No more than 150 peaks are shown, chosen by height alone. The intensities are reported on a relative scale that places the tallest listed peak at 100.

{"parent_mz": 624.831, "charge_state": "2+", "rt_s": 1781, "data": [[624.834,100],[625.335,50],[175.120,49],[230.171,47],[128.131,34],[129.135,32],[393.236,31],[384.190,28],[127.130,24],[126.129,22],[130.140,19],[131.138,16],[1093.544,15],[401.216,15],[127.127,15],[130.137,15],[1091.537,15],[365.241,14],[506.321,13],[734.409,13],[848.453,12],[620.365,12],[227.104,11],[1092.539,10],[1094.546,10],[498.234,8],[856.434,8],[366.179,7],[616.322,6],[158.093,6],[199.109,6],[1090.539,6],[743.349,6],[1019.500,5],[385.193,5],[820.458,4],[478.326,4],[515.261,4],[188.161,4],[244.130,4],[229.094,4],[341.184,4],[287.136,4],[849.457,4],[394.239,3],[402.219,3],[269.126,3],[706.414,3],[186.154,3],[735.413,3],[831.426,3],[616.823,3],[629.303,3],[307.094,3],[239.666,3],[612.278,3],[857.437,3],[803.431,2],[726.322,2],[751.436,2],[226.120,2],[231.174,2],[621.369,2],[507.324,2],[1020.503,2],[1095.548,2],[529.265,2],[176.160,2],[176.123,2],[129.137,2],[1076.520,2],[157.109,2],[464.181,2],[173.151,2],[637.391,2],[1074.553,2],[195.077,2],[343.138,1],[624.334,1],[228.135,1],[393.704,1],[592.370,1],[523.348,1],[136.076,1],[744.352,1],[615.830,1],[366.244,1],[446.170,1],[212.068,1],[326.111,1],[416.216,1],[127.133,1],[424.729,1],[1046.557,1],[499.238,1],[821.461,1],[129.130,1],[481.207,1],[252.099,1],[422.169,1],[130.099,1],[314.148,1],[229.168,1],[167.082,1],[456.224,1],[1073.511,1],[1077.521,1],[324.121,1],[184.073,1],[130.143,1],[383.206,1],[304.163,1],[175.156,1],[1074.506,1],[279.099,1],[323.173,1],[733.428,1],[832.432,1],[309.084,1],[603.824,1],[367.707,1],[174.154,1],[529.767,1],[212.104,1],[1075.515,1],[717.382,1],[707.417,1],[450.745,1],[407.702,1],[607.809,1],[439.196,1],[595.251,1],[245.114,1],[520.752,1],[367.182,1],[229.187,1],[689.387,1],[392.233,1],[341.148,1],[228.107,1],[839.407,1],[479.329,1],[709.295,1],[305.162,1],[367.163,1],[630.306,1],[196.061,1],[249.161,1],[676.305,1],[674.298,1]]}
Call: (+229.16)-YINNNPER
Confidence in the match: 0.99
Mods: a TMT 6/10/11-plex tag on the N-terminus
Chemical formula: C51[13C]4H86N15[15N]O17
Calculated monoisotopic mass: 1247.6461 Da
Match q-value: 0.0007
Protein: Bent, isoform F (bt, D1YSG0)
Precursor neutral mass: 1247.647 Da
Stretches of unproven order: none
Fragment matches:
reporter ion	126.129
reporter ion	127.127
reporter ion	127.130
reporter ion	127.133
reporter ion	128.131
reporter ion	129.130
reporter ion	129.135
reporter ion	129.137
reporter ion	130.137
reporter ion	130.140
reporter ion	130.143
reporter ion	131.138
immonium Y	136.076
y1-18	157.109
y1-17	158.093
y1	175.120
y1+i	176.123
internal PE-28	199.109
internal NP	212.104
internal PE	227.104
internal PE+i	228.107
internal IN	228.135
internal NN	229.094
tag ion	230.171
tag ion+i	231.174
y2-17	287.136
y2	304.163
internal NPE	341.148
internal NNN	343.138
a1	365.241
a1+i	366.244
y3-18	383.206
y3-17	384.190
y3-17+i	385.193
b1	393.236
b1+i	394.239
y3	401.216
y3+i	402.219
internal INNN	456.224
a2	478.326
a2+i	479.329
y4-17	498.234
y4-17+i	499.238
b2	506.321
b2+i	507.324
y4	515.261
a3	592.370
y5-17	612.278
precursor-18^2	615.830
precursor-17^2	616.322
precursor-17^2+i	616.823
b3	620.365
b3+i	621.369
precursor^2	624.834
precursor^2+i	625.335
y5	629.303
y5+i	630.306
a4	706.414
a4+i	707.417
b4-17	717.382
y6-17	726.322
b4	734.409
b4+i	735.413
y6	743.349
y6+i	744.352
a5	820.458
a5+i	821.461
b5-17	831.426
b5-17+i	832.432
y7-17	839.407
b5	848.453
b5+i	849.457
y7	856.434
y7+i	857.437
a7	1046.557
b7	1074.553

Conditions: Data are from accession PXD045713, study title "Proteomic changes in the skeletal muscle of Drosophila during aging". Sample origin: Drosophila melanogaster. The sample: run type: fraction series; strain: w1118; material: thorax (skeletal muscle), male; mixed conditions: age 1 week and 8 weeks; fraction: 15. The digest was prepared with trypsin. MS instrument: Orbitrap Fusion | fragmentation: HCD.